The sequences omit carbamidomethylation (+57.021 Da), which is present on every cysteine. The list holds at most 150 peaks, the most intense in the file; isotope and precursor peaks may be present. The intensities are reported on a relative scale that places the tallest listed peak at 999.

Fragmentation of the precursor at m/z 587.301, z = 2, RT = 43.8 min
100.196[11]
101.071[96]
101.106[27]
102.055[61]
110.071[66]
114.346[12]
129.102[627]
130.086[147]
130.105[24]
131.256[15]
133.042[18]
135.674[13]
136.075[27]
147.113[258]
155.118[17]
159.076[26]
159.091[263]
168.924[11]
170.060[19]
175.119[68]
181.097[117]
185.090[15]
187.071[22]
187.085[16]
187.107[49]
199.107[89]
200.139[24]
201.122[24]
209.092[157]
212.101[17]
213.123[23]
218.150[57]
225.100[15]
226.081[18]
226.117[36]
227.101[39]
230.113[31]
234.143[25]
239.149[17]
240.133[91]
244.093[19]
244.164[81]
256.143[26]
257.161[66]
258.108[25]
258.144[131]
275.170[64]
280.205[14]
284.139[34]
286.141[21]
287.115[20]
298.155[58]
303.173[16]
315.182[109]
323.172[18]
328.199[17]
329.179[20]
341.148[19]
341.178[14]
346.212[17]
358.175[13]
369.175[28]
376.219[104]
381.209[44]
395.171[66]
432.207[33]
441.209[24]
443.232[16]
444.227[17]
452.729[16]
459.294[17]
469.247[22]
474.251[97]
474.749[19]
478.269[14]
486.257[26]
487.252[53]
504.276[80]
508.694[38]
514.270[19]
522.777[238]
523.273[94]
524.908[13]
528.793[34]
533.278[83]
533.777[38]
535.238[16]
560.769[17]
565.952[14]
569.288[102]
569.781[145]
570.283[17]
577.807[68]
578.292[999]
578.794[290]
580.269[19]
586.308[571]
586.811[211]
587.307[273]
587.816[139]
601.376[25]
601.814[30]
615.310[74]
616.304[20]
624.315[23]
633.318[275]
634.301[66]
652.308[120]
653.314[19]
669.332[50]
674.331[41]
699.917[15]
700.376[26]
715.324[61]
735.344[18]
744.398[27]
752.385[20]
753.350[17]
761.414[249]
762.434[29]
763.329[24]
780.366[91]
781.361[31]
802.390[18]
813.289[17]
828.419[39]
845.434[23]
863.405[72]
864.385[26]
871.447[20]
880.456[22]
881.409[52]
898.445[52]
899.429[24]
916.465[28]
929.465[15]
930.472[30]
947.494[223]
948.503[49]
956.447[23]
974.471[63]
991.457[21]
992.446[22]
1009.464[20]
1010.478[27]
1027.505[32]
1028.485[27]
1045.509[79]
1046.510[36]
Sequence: EPWKEQTQK (99%)
Formula: C52H80N14O17
Intensity explained: 56%
Cleavages seen: 8 of 8
From protein: Focadhesin (FOCAD, Q5VW36)
Taxon: Homo sapiens
Precursor neutral mass: 1172.587 Da
Peak labels: y1 (147.113) | y2 (275.170) | y3 (376.219) | y4 (504.276) | y5 (633.318) | y6 (761.414) | y6(2+) (381.209) | y7 (947.494) | y7(2+) (474.251) | y8(2+) (522.777) | b2 (227.101) | b7 (899.429) | y1-H2O (129.102) | y1-NH3 (130.086) | y2-H2O (257.161) | y2-NH3 (258.144) | y4-NH3 (487.252) | y5-H2O (615.310) | y7-NH3 (930.472) | b2-H2O (209.092) | b3-H2O (395.171) | b5-H2O (652.308) | b6-H2O (780.366) | b7-H2O (881.409) | b7-H2O(2+) (441.209) | b8-H2O (1009.464) | a1 (102.055) | a2 (199.107) | parent-H2O(2+) (578.292) | int QT-H2O (212.101) | int QT (230.113) | int PW-CO (256.143) | int EQ (258.108) | int PW (284.139) | int WK (315.182) | int QTQ (358.175) | int WKE (444.227) | int PWKEQ (669.332) | immonium Q (101.071) | immonium K (101.106) | immonium W (159.091) | y1-H2O+i (130.105) | y7(2+)+i (474.749) | parent-H2O(2+)+i (578.794) | b5-H2O+i (653.314) | y7+i (948.503)
Probable co-eluting peptide: KAEEDAALQAK [z=2] - b2 (200.139) | y2 (218.150) | b3 (329.179) | y4 (459.294) | b7 (715.324) | y8 (845.434) | y9 (974.471) | b10 (1027.505) | y10 (1045.509)

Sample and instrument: The material is from Homo sapiens. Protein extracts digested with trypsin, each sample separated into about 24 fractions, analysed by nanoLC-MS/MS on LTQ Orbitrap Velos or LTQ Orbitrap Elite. Digestion was done with trypsin. Peptide fragmentation: HCD.